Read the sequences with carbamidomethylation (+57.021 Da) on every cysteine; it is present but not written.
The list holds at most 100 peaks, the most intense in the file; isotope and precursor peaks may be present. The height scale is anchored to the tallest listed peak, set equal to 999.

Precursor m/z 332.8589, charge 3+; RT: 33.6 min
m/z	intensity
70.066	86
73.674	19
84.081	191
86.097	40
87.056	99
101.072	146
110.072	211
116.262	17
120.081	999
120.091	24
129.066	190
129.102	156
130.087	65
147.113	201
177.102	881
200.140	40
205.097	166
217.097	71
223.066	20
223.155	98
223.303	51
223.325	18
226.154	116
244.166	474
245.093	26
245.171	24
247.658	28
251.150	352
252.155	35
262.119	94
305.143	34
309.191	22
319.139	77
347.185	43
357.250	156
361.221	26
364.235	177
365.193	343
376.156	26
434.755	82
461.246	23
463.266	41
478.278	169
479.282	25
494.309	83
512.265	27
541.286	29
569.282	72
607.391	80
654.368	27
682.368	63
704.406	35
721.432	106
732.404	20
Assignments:
70.066  imm. P
84.081  imm. K-NH3
86.097  imm. L/I
87.056  imm. N
101.072  a2+
110.072  imm. H
120.081  imm. F
129.066  b2+
129.102  y1-H2O+
130.087  y1-NH3+
147.113  y1+
177.102  int GF-CO
205.097  int GF
223.155  int LH-CO
226.154  y2-H2O+
244.166  y2+
245.171  y2+ isotope
247.658  y4++
251.150  int LH
252.155  int LH isotope
262.119  int FN
319.139  int GFN
357.250  y3+
361.221  y6++
364.235  int LHL
365.193  int NLH
434.755  y7++
463.266  y8++
478.278  int NLHL
479.282  int NLHL isotope
494.309  y4+
512.265  int FNLH
607.391  y5+
704.406  y6-NH3+
721.432  y6+
Shortlist:
  AGFNLHLPK - 0.99
Modifications: none
Molecular formula: C47H73N13O11
Monoisotopic mass: 995.5553 Da
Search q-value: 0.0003
Species: Verticillium dahliae
Precursor neutral mass: 995.555 Da

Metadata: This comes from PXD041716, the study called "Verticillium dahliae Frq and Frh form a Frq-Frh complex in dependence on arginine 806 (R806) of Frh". The sample comes from Verticillium dahliae JR2. Recorded for this sample: strain: JR2; material: mycelium; medium: simulated xylem medium (liquid); time: 2 days. The peptides come from proteins digested with trypsin. Run on Q Exactive HF, fragmented with HCD.